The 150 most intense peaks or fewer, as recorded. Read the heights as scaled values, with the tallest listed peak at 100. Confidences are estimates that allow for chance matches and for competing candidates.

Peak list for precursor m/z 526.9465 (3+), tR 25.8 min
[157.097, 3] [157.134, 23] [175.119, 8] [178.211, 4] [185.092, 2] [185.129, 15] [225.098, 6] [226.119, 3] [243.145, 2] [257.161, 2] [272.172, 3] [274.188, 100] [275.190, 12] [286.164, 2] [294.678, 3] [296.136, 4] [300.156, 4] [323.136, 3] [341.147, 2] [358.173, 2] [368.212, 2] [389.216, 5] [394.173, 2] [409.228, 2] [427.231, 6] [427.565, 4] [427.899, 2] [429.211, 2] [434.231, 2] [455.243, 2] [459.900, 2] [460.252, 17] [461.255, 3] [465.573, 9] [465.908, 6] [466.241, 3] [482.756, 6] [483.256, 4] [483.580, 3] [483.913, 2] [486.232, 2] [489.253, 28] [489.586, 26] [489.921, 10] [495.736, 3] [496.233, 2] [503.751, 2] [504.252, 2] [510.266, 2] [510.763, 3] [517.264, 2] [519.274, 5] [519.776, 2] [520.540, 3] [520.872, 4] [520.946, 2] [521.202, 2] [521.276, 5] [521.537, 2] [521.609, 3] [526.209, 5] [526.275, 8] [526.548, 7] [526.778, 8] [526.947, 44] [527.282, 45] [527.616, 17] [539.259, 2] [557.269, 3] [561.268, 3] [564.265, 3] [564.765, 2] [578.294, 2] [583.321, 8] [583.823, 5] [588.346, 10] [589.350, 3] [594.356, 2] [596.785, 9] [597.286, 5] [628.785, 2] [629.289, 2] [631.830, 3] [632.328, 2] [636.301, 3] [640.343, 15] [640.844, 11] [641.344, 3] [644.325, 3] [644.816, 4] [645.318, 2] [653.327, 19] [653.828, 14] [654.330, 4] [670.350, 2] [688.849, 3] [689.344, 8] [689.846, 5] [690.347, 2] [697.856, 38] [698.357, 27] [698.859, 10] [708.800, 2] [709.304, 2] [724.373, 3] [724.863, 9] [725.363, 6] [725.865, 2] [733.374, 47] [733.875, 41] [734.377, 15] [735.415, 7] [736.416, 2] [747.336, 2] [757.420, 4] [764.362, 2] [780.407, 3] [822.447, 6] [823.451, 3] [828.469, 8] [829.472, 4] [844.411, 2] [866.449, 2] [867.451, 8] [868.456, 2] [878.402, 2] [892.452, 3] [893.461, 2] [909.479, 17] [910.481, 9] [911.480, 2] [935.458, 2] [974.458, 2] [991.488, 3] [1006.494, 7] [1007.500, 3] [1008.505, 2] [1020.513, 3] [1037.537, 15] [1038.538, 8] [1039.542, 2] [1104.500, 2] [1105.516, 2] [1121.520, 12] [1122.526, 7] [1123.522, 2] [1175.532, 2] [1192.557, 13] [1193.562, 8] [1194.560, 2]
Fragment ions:
y1: 175.119
y2: 274.188
y3: 389.216
y4: 460.252
y5: 588.346
y5(2+): 294.678
y6: 735.415
y6(2+): 368.212
y7: 822.447
y8: 909.479
y8(2+): 455.243
y9: 1037.537
y9(2+): 519.274
y10(2+): 583.321
y11(2+): 640.343
y11(3+): 427.231
y12(2+): 697.856
y12(3+): 465.573
y13(2+): 733.374
y13(3+): 489.253
b2: 185.129
b3: 300.156
b6: 670.350
b8: 844.411
b9: 991.488
b12(2+): 653.327
y2-17: 257.161
y5-17(2+): 286.164
y8-17: 892.452
y9-17: 1020.513
y9-18(2+): 510.266
y9-17(2+): 510.763
y11-17(2+): 631.830
y12-18(2+): 688.849
y12-17(2+): 689.344
y13-18(2+): 724.373
y13-17(2+): 724.863
b9-17: 974.458
b12-18(2+): 644.325
b12-17(2+): 644.816
a2: 157.134
precursor-18(3+): 520.946
precursor-17(3+): 521.276
precursor(3+): 526.947
internal NK: 243.145
internal DNK: 358.173
internal ADNK: 429.211
internal DNKQ: 486.232
y2 M+1: 275.190
y11(3+) M+1: 427.565
y11(3+) M+2: 427.899
y4 M+1: 461.255
y12(3+) M+1: 465.908
y12(3+) M+2: 466.241
y13(3+) M+1: 489.586
y13(3+) M+2: 489.921
y9(2+) M+1: 519.776
precursor-17(3+) M+1: 521.609
precursor(3+) M+1: 527.282
precursor(3+) M+2: 527.616
y10(2+) M+1: 583.823
y5 M+1: 589.350
y11-17(2+) M+1: 632.328
y11(2+) M+1: 640.844
y11(2+) M+2: 641.344
b12-17(2+) M+1: 645.318
b12(2+) M+1: 653.828
b12(2+) M+2: 654.330
y12-17(2+) M+1: 689.846
y12-17(2+) M+2: 690.347
y12(2+) M+1: 698.357
y12(2+) M+2: 698.859
y13-17(2+) M+1: 725.363
y13-17(2+) M+2: 725.865
y13(2+) M+1: 733.875
y13(2+) M+2: 734.377
y6 M+1: 736.416
y7 M+1: 823.451
y8-17 M+1: 893.461
y8 M+1: 910.481
y8 M+2: 911.480
y9 M+1: 1038.538
y9 M+2: 1039.542
Likeliest peptide: IADNKQSSFKADVR, probability 0.99
PTMs: none
Formula: C67H111N21O23
Precursor neutral mass: 1577.818 Da

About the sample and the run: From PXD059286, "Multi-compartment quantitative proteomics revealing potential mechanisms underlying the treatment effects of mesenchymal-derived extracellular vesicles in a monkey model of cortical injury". Sample: Macaca mulatta. Experimental condition: material: depleted plasma; health: cortical injury of primary motor cortex; time: 14 days after injury (before second infusion). The digest was prepared with trypsin. The spectra come from Orbitrap Fusion Lumos, and fragmentation was by HCD.